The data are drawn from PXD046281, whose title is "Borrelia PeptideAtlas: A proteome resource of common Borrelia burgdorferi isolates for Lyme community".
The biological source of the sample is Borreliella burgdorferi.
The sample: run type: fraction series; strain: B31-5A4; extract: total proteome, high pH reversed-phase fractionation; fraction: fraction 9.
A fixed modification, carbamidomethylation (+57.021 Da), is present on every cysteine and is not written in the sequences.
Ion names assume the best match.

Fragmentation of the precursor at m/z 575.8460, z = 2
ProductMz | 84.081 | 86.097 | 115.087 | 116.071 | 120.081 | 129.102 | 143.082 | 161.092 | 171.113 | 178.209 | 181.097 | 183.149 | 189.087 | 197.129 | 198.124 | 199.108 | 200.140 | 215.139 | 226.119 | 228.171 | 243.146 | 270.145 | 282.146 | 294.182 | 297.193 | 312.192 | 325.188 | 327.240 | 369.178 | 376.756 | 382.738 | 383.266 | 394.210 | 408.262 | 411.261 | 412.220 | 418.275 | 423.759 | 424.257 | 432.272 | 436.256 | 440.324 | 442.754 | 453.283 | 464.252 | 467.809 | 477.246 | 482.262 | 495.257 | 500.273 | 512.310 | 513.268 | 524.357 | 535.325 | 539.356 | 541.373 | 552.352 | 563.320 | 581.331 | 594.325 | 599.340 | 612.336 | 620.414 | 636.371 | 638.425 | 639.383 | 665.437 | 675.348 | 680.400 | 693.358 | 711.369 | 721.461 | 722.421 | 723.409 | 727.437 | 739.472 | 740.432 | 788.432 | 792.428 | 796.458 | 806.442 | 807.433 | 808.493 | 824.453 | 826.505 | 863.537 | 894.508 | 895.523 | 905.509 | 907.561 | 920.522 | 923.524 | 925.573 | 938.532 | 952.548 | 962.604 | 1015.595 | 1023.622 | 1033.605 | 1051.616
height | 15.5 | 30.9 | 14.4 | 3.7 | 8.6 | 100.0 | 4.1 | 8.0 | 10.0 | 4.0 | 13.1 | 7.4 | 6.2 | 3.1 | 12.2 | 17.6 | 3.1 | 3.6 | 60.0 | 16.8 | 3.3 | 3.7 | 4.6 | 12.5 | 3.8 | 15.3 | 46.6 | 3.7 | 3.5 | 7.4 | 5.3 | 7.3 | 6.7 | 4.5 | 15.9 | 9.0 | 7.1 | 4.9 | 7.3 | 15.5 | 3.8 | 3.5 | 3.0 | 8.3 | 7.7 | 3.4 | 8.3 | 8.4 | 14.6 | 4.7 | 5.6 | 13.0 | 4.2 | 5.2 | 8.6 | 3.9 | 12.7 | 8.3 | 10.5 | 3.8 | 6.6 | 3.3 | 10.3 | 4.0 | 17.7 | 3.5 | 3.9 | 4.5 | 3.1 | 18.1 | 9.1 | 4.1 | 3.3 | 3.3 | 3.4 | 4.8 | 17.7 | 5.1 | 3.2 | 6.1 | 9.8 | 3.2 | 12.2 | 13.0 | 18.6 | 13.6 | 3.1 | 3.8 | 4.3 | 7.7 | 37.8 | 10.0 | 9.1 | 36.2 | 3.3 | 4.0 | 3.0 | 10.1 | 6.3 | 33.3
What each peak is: -
First choice: no confident match
Observed mass: 1149.677 Da